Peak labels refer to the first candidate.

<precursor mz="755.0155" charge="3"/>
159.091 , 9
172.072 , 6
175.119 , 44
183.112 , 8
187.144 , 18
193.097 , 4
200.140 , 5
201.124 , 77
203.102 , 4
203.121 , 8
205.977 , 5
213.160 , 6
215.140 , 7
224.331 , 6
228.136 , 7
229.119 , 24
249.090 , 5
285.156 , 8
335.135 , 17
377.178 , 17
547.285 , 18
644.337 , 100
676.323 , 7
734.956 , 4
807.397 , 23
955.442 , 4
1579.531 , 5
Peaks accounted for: [(175.12, "y1"), (377.18, "y3"), (547.29, "y5"), (644.34, "y6"), (807.40, "y7"), (229.12, "b2"), (201.12, "a2"), (172.07, "internal-GN"), (200.14, "internal-NI-CO"), (203.10, "internal-TT"), (213.16, "internal-IV"), (228.14, "internal-NI"), (249.09, "internal-TM[Oxidation]"), (285.16, "internal-GNI"), (335.14, "internal-YGN")]
Candidate: DLYGNIVMSGGTTM[Oxidation]YPGLSDR
Confidence: possible, 60%
Other possibilities: DLYGNIVM[Oxidation]SGGTTMYPGLSDR, unlikely, 30%
Precursor neutral mass: 2262.025 Da

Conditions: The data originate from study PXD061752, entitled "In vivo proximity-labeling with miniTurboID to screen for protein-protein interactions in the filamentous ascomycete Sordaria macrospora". The material is from Sordaria macrospora. The sample: material: mycelium, biotin affinity-enriched proteins; medium: Biomalt maize medium. The protease used was trypsin. Source instrument: Q Exactive HF. Fragment peaks have been charge-reduced to 1+ wherever their charge could be determined.